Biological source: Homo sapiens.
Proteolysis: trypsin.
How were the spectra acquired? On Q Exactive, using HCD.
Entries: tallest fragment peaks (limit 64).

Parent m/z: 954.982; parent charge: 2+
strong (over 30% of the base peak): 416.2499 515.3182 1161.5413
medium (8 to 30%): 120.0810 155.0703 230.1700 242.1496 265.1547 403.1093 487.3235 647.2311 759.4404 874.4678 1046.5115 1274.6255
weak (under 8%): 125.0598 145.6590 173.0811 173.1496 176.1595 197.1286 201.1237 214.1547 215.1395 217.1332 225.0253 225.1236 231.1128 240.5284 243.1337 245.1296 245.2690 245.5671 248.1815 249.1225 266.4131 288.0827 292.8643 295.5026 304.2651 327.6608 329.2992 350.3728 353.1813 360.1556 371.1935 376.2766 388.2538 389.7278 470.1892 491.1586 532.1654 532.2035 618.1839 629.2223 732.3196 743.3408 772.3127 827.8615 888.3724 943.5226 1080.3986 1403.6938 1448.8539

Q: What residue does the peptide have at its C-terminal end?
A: V, valine.

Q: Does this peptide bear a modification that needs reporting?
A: Yes. Modification entry: a TMT 6/10/11-plex tag on the N-terminus.

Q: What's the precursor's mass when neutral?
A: The expression (m/z − 1.00728) × 2 evaluates to 1907.949 Da.

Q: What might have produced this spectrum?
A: {"[+229.1629]-WVPFDGDDIQLEFV": "99%"}

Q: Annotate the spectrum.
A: {"immonium F": 120.08, "int(VP)": 197.13, "int(IQ-CO)": 214.15, "int(LE-CO)": 215.14, "int(PF-CO)": 217.13, "int(LE-H2O)": 225.12, "intact tag": 230.17, "int(IQ)": 242.15, "int(LE)": 243.13, "int(PF)": 245.13, "y2": 265.15, "int(DGD)": 288.08, "int(QLE-H2O)": 353.18, "int(PFD)": 360.16, "int(QLE)": 371.19, "a1": 388.25, "int(DGDD)": 403.11, "b1": 416.25, "a2": 487.32, "b2": 515.32, "int(PFDGD)": 532.20, "int(PFDGDD)": 647.23, "b4": 759.44, "b5": 874.47, "b7": 1046.51, "b8": 1161.54, "b9": 1274.63}

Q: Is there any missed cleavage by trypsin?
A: No.

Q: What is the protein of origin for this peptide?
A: Dolichyl-diphosphooligosaccharide--protein glycosyltransferase 48 kDa subunit (DDOST, P39656), residues 345 to 358.

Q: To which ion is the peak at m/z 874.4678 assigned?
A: m/z 874.4678 represents b5, namely the first 5 residues (WVPFD), charge 1+.

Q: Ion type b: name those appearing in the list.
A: b1, b2, b4, b5, b7, b8 and b9.